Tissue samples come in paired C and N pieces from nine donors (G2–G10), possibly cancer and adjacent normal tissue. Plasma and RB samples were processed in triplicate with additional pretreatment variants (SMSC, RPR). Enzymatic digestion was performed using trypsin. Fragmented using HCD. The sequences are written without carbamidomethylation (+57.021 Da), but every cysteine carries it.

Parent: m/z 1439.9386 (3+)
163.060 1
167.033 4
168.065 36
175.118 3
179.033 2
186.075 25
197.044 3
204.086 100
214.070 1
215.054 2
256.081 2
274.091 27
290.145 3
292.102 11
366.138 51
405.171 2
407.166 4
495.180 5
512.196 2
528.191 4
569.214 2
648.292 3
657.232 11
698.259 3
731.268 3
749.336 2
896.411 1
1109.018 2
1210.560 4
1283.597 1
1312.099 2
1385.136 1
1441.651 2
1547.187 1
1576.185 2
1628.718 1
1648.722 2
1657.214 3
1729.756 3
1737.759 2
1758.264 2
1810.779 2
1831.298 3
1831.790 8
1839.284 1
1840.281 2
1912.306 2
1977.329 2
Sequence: SLGSGGSVSQLFSN[+2100.7615]FTGSVDDR
Probability: 90%
Mods: an N-glycan of composition HexNAc5Hex4Fuc1NeuAc1 on N14 | Monoisotopic mass: 4316.7960 Da | Precursor mass error: -0.5 ppm | Cleavages seen: 6 of 21 | Precursor neutral mass: 4316.794 Da | Order not shown by the fragments: S1-N14, G17-V19
Peaks accounted for: oxonium HexNAc-2H2O at 168.07, y1 at 175.12, oxonium HexNAc-H2O at 186.08, oxonium HexNAc at 204.09, oxonium NeuAc-H2O at 274.09, y2 at 290.15, oxonium NeuAc at 292.10, oxonium HexHexNAc at 366.14, y3 at 405.17, oxonium HexHexNAcFuc at 512.20, oxonium Hex2HexNAc at 528.19, y6 at 648.29, oxonium HexHexNAcNeuAc at 657.23, y7 at 749.34, y8 at 896.41, Y0 2+ at 1109.02, Y1 2+ at 1210.56, Y1+Fuc 2+ at 1283.60, Y2 2+ at 1312.10, Y2+Fuc 2+ at 1385.14